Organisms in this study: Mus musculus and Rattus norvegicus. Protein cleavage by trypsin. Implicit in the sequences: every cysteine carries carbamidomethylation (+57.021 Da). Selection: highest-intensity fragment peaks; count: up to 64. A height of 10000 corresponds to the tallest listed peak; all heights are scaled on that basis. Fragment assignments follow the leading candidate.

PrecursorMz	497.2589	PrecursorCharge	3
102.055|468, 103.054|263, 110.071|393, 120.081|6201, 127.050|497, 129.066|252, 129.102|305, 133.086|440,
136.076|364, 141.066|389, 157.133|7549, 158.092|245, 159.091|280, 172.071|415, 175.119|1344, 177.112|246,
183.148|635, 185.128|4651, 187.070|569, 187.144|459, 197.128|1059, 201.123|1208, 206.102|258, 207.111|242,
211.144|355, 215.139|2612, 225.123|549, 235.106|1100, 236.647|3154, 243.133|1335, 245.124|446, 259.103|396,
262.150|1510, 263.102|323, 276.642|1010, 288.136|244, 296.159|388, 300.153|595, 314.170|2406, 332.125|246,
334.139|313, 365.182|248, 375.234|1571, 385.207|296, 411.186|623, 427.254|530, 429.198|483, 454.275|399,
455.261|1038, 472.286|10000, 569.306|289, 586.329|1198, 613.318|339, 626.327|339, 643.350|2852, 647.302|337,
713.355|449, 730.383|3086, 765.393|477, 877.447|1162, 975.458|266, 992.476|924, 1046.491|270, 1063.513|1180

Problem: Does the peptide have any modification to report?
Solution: No modification to report.

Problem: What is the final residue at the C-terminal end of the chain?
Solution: Arginine, R.

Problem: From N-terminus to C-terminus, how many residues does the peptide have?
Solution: 14 amino acid residues.

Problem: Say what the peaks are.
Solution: y4 at 472.29, a2 at 157.13, imm F at 120.08, b2 at 185.13, y4²⁺ at 236.65, y7 at 730.38, y6 at 643.35, int LE-CO at 215.14, b3 at 314.17, y3 at 375.23, y2 at 262.15, y1 at 175.12, int LE at 243.13, int LS at 201.12, y5 at 586.33, y10 at 1063.51, y8 at 877.45, int FS at 235.11, y4-NH3 at 455.26, y9 at 992.48, int PL-CO at 183.15, int IAD at 300.15, int AD at 187.07, int LE-H2O at 225.12, b4 at 427.25, int EIAD at 429.20, imm E at 102.06, y7-NH3 at 713.36, y2-NH3 at 245.12, int GN at 172.07, y4-H2O at 454.28, int SGN at 259.10, b3-H2O at 296.16, int PL at 211.14, b6 at 613.32, y6-NH3 at 626.33, int DF at 263.10, int ADF at 334.14, y5-NH3 at 569.31, y10-NH3 at 1046.49, y9-NH3 at 975.46, y1-NH3 at 158.09, int FS-CO at 207.11

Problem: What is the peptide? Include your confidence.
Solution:
* ALEIADFSGNPLSR | 0.99